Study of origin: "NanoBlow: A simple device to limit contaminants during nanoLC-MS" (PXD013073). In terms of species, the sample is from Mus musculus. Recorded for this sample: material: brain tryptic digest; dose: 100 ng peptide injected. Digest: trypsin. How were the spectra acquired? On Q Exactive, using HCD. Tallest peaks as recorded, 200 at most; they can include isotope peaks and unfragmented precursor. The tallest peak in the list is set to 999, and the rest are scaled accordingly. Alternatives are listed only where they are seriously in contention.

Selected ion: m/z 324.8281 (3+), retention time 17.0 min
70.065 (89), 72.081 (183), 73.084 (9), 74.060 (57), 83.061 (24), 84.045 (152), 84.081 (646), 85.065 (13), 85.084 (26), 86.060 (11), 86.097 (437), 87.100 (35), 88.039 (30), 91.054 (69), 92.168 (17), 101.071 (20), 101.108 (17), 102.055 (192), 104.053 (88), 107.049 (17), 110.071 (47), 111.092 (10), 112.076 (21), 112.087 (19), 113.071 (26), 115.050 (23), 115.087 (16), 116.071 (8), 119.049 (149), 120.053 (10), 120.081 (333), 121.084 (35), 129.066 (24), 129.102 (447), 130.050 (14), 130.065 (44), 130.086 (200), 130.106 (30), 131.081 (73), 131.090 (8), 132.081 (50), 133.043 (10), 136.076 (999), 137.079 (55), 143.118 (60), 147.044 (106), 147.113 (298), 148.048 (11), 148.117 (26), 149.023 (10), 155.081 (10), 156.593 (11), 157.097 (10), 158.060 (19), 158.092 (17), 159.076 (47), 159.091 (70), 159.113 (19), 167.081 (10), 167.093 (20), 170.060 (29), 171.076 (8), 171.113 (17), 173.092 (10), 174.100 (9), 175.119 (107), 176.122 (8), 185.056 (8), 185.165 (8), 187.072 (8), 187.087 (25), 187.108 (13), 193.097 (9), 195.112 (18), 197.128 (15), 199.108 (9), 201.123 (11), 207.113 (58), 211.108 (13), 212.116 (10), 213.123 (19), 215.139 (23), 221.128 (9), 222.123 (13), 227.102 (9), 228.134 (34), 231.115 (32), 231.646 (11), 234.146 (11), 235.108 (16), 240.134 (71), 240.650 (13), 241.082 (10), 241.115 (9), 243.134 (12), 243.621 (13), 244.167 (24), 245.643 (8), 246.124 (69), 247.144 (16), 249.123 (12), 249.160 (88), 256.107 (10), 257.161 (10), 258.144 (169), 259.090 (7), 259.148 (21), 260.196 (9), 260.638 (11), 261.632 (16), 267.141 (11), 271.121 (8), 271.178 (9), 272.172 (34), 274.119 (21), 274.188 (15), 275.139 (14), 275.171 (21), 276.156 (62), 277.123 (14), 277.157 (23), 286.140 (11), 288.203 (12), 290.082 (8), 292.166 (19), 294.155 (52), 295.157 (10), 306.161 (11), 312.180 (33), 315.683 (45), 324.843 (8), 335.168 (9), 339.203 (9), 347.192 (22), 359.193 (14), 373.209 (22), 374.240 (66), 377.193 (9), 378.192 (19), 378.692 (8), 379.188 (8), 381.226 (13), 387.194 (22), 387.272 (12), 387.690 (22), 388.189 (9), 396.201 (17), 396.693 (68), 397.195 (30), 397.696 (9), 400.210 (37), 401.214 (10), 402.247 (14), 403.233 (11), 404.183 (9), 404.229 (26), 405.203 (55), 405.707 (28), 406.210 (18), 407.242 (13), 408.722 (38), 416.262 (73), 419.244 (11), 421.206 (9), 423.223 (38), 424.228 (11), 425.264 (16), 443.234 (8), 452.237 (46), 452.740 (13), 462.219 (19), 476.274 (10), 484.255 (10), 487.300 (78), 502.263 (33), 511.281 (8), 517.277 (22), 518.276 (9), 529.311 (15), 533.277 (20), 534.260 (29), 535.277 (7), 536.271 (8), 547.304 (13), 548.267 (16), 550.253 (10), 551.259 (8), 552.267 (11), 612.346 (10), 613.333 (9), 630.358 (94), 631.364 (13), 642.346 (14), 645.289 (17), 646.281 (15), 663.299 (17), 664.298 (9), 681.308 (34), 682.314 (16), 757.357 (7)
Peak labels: y1 147.113; y1++ 74.060; y2 276.156; y3 423.223; y3++ 212.116; y4 552.267; y5 681.308; y6++ 405.203; b2 292.166; b3 421.206; b3++ 211.108; b4 550.253; y1-H2O 129.102; y1-NH3 130.086; y2-H2O 258.144; y4-H2O 534.260; y5-H2O 663.299; y6-H2O++ 396.201; y6-NH3++ 396.693; b2-NH3 275.139; b3-NH3 404.183; immonium E-H2O 84.045; immonium K-NH3 84.081; immonium K 101.108; immonium E 102.055; immonium F 120.081; immonium Y 136.076; immonium K-NH3 13C 85.084; immonium F 13C 121.084; y1-NH3 13C 131.090; immonium Y 13C 137.079; y1 13C 148.117; y2-H2O 13C 259.148; y2 13C 277.157; y6-NH3++ 13C 397.195; y6-NH3++ 13C2 397.696; y6++ 13C 405.707; y6++ 13C2 406.210; y3 13C 424.228; y5-H2O 13C 664.298; y5 13C 682.314
Peptide candidates:
* YKEEFEK (very strong)
PTMs: none
Elemental formula: C45H65N9O15
Intensity explained: 49%
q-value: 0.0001
Protein: LIM and SH3 domain protein 1 (Lasp1, Q61792)
Protein's organism: Mus musculus
Observed mass: 971.462 Da
Residues the ladder does not order: none